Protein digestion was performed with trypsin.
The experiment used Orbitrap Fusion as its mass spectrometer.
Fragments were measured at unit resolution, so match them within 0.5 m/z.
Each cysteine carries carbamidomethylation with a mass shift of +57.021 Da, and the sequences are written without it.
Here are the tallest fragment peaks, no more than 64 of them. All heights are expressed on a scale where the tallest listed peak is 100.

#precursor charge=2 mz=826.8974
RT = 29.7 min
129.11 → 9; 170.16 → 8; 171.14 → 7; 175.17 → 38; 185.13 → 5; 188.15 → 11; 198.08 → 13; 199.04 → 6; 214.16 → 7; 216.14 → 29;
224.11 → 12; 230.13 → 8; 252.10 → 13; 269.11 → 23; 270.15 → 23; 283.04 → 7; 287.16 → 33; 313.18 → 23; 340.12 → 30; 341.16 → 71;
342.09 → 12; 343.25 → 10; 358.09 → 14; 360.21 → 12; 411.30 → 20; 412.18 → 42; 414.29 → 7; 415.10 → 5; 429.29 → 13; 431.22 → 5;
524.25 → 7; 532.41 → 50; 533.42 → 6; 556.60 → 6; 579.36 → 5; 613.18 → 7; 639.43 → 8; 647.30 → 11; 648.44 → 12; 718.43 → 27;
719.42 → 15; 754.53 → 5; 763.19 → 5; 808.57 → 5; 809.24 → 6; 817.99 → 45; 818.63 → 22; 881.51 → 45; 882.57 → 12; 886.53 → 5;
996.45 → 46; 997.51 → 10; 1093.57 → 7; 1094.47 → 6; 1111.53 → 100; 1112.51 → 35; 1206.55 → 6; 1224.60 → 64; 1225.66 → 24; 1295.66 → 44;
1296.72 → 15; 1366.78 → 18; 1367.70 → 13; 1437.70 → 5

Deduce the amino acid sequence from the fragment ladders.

Neutral precursor mass: 1651.780 Da, from m/z 826.8974 at charge 2+.

y ladder from the C-terminus, baseline water + proton = 19.018:
y1 175.17: +156.15 = R
y3 360.21: +185.04 = a gap consistent with A + N, or G + K/Q
y4 431.22: +71.01 = A
y5 532.41: +101.19 = T
y6 647.30: +114.89 = D
y7 718.43: +71.13 = A
y8 881.51: +163.08 = Y
y9 996.45: +114.94 = D
y10 1111.53: +115.08 = D
y11 1224.60: +113.07 = L/I
y12 1295.66: +71.06 = A
y13 1366.78: +71.12 = A
y14 1437.70: +70.92 = A
Last y -> MH+ (whole peptide): 215.09 = a gap consistent with K/Q + S, or N + T

In the b series, reading runs from the N-terminus and begins at a proton (1.007):
b2 216.14: +215.13 = a gap consistent with K/Q + S, or N + T
b3 287.16: +71.02 = A
b4 358.09: +70.93 = A
b5 429.29: +71.20 = A

The steps fix <215.13>AAALDDYADTA<185.04>R, where a mass stands for residues that they leave open. L is written for L/I.

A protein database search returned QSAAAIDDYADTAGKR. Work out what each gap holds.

The gap of 215.13 is QS, calculated 215.091.
The gap of 185.04 is GK, calculated 185.116.
Peptide mass: 1651.780 Da (calculated).

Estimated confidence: 0.99
Peak assignments: 1111.53 [y10]; 341.16 [b4-NH3]; 1224.60 [y11]; 532.41 [y5]; 996.45 [y9]; 881.51 [y8]; 817.99 [prec-H2O 2+]; 1295.66 [y12]; 412.18 [b5-NH3]; 175.17 [y1]; 1112.51 [y10 13C]; 287.16 [b3]; 340.12 [b4-H2O]; 216.14 [b2]; 718.43 [y7]; 1225.66 [y11 13C]; 270.15 [b3-NH3]; 269.11 [b3-H2O]; 411.30 [b5-H2O]; 1366.78 [y13]; 1296.72 [y12 13C]; 358.09 [b4]; 429.29 [b5]; 1367.70 [y13 13C]; 198.08 [b2-H2O]; 360.21 [y3]; 882.57 [y8 13C]; 648.44 [y12 2+]; 647.30 [y6]; 188.15 [a2]; 997.51 [y9 13C]; 639.43 [b7-H2O or y12-H2O 2+]; 414.29 [y4-NH3]; 524.25 [b6-H2O]; 1206.55 [y11-H2O]; 533.42 [y5 13C]; 763.19 [y15 2+]; 431.22 [y4]; 1437.70 [y14]